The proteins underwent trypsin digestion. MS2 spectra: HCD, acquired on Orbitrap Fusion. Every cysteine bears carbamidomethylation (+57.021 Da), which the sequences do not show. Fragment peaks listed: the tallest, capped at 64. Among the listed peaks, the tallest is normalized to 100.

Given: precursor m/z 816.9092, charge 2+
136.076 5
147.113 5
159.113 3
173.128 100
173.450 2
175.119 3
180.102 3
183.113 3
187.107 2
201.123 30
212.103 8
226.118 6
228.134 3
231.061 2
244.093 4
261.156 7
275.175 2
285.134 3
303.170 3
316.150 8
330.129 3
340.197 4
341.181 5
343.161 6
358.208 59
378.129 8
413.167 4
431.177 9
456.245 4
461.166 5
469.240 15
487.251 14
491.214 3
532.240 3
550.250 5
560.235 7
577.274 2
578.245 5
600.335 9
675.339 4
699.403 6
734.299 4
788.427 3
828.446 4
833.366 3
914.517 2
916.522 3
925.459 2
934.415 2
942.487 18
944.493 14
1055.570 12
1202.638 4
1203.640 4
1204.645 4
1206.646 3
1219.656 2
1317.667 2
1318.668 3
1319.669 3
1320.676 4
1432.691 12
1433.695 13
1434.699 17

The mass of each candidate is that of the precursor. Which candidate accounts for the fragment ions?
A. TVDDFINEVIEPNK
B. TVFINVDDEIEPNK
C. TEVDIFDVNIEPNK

The answer is TVDDFINEVIEPNK, option A. Count the b and y ions that match: 17 for A, 7 for B and 5 for C.

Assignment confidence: confident, 99%
Annotated peaks:
147.113: y(1)
261.156: y(2)
358.208: y(3)
487.251: y(4)
600.335: y(5)
699.403: y(6)
828.446: y(7)
942.487: y(8)
1055.570: y(9)
1202.638: y(10)
1317.667: y(11)
1432.691: y(12)
201.123: b(2)
316.150: b(3)
431.177: b(4)
578.245: b(5)
934.415: b(8)
340.197: y(3)-H2O
341.181: y(3)-NH3
469.240: y(4)-H2O
925.459: y(8)-NH3
183.113: b(2)-H2O
413.167: b(4)-H2O
560.235: b(5)-H2O
173.128: a(2)
550.250: a(5)
212.103: internal PN
228.134: internal IN
231.061: internal DD
244.093: internal NE
330.129: internal VDD
343.161: internal NEV
378.129: internal DDF
456.245: internal INEV
491.214: internal DDFI
1203.640: y(10) 13C
1204.645: y(10) 13C2
1318.668: y(11) 13C
1319.669: y(11) 13C2
1320.676: y(11) 13C3
1433.695: y(12) 13C
1434.699: y(12) 13C2